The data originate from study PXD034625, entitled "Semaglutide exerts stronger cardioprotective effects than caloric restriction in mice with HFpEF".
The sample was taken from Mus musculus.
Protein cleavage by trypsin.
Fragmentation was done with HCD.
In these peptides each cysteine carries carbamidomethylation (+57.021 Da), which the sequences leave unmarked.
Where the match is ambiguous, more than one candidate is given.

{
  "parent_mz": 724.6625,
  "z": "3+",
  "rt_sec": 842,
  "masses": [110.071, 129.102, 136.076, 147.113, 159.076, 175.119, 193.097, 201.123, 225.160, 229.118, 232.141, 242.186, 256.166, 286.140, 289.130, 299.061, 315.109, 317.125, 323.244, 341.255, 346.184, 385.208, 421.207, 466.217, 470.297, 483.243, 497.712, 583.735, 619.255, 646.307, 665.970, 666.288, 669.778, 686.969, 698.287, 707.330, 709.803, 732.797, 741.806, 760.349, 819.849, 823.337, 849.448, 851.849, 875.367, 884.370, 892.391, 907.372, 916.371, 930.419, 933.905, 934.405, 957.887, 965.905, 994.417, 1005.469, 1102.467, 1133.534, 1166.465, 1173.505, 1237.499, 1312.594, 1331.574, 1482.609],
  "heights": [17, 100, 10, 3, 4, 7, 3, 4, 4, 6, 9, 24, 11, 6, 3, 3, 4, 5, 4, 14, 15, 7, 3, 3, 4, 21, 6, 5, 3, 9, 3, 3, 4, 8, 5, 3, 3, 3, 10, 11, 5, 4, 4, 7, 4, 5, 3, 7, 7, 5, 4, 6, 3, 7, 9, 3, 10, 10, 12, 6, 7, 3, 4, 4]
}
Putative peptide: LKVEGYSGTAGDSM[Oxidation]NYHNGR
Estimated probability: 99%
Elemental formula: C90H138N28O33S
Theoretical neutral mass: 2170.9702 Da
Precursor error: -2.1 ppm
Bond coverage: 17 of 19
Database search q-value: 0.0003
Source protein: Tenascin (Tnc, Q80YX1)
Taxon: Mus musculus
Order not fixed by the main ion series: G11-D12, S13-M14
Peak assignments:
- 110.071: H immonium
- 136.076: Y immonium
- 159.076: int GT
- 175.119: y1
- 201.123: int VE-CO
- 225.160: b2-NH3
- 229.118: int VE
- 232.141: y2
- 242.186: b2
- 286.140: int VEG
- 323.244: b3-H2O
- 341.255: b3
- 346.184: y3
- 466.217: y4-NH3
- 470.297: b4
- 483.243: y4
- 497.712: y8²⁺
- 583.735: y10²⁺
- 619.255: y11²⁺
- 646.307: y5
- 666.288: y13-CH4SO²⁺
- 669.778: y12²⁺
- 686.969: y19³⁺
- 698.287: y13²⁺
- 709.803: y14-CH4SO²⁺
- 732.797: y14-H2O²⁺
- 741.806: y14²⁺
- 760.349: y6
- 819.849: y16-CH4SO²⁺
- 823.337: y15²⁺
- 851.849: y16²⁺
- 884.370: y17-CH4SO²⁺
- 916.371: y17²⁺
- 930.419: y8-CH4SO
- 933.905: y18-CH4SO²⁺
- 934.405: y18-CH4SO²⁺ 13C
- 965.905: y18²⁺
- 994.417: y8
- 1102.467: y10-CH4SO
- 1166.465: y10
- 1173.505: y11-CH4SO
- 1237.499: y11
- 1331.574: y13-CH4SO
- 1482.609: y14